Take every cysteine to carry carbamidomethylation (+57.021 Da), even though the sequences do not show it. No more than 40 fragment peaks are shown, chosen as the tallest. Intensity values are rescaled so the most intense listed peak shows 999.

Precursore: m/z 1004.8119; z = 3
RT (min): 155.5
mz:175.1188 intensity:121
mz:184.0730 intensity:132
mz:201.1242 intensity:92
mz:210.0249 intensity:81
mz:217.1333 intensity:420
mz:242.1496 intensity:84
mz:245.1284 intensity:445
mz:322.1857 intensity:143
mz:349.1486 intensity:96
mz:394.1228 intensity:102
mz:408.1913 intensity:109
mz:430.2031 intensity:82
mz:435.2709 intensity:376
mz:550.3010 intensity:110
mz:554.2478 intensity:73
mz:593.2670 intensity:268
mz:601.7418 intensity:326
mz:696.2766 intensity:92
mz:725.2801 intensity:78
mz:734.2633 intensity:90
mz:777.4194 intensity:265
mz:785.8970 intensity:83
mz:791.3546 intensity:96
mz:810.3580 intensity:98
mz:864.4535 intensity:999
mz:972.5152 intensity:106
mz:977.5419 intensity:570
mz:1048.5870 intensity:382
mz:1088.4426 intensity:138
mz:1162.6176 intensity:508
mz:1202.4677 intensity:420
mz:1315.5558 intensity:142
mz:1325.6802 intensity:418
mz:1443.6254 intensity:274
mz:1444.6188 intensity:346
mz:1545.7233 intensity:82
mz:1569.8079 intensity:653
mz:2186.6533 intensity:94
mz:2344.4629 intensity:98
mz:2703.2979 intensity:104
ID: NPDMHTIDYDLQPFYNAISNLDIFR
How sure: high
Also possible: none
Mods: none
Chemical formula: C136H198N34O42S
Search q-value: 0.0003
Order taken from the database: N1-T6, I7-D10, P13-F14, N20-L21
Fragment matches:
mz:175.1188 intensity:121 annotation:y1
mz:184.0730 intensity:132 annotation:none
mz:201.1242 intensity:92 annotation:internal IS
mz:210.0249 intensity:81 annotation:none
mz:217.1333 intensity:420 annotation:internal PF-CO
mz:242.1496 intensity:84 annotation:internal LQ
mz:245.1284 intensity:445 annotation:internal PF
mz:322.1857 intensity:143 annotation:y2
mz:349.1486 intensity:96 annotation:internal YNA
mz:394.1228 intensity:102 annotation:internal DYD
mz:408.1913 intensity:109 annotation:internal PFY
mz:430.2031 intensity:82 annotation:none
mz:435.2709 intensity:376 annotation:y3
mz:550.3010 intensity:110 annotation:y4
mz:554.2478 intensity:73 annotation:none
mz:593.2670 intensity:268 annotation:internal PFYNA
mz:601.7418 intensity:326 annotation:b10++
mz:696.2766 intensity:92 annotation:b6
mz:725.2801 intensity:78 annotation:none
mz:734.2633 intensity:90 annotation:none
mz:777.4194 intensity:265 annotation:y6
mz:785.8970 intensity:83 annotation:none
mz:791.3546 intensity:96 annotation:b7-H2O
mz:810.3580 intensity:98 annotation:none
mz:864.4535 intensity:999 annotation:y7
mz:972.5152 intensity:106 annotation:none
mz:977.5419 intensity:570 annotation:y8
mz:1048.5870 intensity:382 annotation:y9
mz:1088.4426 intensity:138 annotation:none
mz:1162.6176 intensity:508 annotation:y10
mz:1202.4677 intensity:420 annotation:b10
mz:1315.5558 intensity:142 annotation:b11
mz:1325.6802 intensity:418 annotation:y11
mz:1443.6254 intensity:274 annotation:b12
mz:1444.6188 intensity:346 annotation:b12 iso1
mz:1545.7233 intensity:82 annotation:none
mz:1569.8079 intensity:653 annotation:y13
mz:2186.6533 intensity:94 annotation:none
mz:2344.4629 intensity:98 annotation:none
mz:2703.2979 intensity:104 annotation:none

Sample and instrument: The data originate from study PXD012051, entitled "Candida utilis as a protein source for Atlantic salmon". organism=Salmo salar. Sample details: material: blood plasma. The sample was digested using trypsin. Data were collected on Q Exactive.